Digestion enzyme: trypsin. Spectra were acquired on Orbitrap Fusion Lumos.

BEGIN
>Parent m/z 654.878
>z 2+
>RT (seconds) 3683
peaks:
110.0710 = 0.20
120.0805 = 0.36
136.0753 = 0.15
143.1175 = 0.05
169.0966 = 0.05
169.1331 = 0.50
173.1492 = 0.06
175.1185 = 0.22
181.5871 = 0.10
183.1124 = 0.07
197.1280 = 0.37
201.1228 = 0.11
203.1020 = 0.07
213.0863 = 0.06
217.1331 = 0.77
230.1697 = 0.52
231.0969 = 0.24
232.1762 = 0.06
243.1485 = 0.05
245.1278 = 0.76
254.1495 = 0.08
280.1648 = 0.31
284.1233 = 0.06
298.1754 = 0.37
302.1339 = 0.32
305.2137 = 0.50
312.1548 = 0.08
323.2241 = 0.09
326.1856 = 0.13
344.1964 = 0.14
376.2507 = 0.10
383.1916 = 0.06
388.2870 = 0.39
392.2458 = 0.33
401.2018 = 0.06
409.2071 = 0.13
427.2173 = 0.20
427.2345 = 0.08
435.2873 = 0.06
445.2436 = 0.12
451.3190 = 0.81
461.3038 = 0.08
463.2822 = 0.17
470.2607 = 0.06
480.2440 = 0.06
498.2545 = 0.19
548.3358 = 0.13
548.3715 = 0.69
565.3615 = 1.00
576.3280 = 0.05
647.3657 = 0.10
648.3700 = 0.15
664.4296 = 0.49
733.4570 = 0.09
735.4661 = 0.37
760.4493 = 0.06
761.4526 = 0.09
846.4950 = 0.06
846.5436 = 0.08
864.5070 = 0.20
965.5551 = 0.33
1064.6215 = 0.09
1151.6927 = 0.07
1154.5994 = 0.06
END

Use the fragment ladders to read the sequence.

Precursor m/z = 654.878, charge = 2+, neutral mass = 1307.741 Da.

y ions, from the C-terminus, starting at water plus a proton (19.018):
y1 451.3190: +432.3012 = K(+304.21)
y2 565.3615: +114.0425 = N
y3 664.4296: +99.0681 = V
y4 735.4661: +71.0365 = A
y5 864.5070: +129.0409 = E
y6 965.5551: +101.0481 = T
y7 1064.6215: +99.0664 = V
Between the last y ion and the whole peptide (MH+): 244.13 = a gap that could be F + P, or L/I + M

Beginning at a proton (1.007), read the b ions from the N-terminus:
b2 245.1278: +244.1205 = a gap that could be F + P, or L/I + M
b3 344.1964: +99.0686 = V
b4 445.2436: +101.0472 = T

So far the sequence reads <244.1205>VTEAVNK[+304.2071], with masses in place of the unread parts.

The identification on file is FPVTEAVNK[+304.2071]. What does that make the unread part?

244.1205 Da is FP, whose residues add up to 244.121.
Peptide mass: 1307.741 Da (calculated).

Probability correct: 99%
Ions assigned:
imm. F: 120.0805
int(PV-CO): 169.1331
int(VT-H2O): 183.1124
int(PV): 197.1280
int(VT): 201.1228
int(TE-CO): 203.1020
int(TE-H2O): 213.0863
a2: 217.1331
int(TE): 231.0969
b2: 245.1278
int(PVT-H2O): 280.1648
int(TEA-H2O): 284.1233
int(PVT): 298.1754
int(TEA): 302.1339
tag ion: 305.2137
b3-H2O: 326.1856
b3: 344.1964
int(VTEA): 401.2018
int(PVTE): 427.2173
b4-H2O: 427.2345
b4: 445.2436
y1: 451.3190
int(PVTEA): 498.2545
y2-NH3: 548.3358
y2: 565.3615
y3: 664.4296
y4: 735.4661
y5-H2O: 846.4950
y5: 864.5070
y6: 965.5551
y7: 1064.6215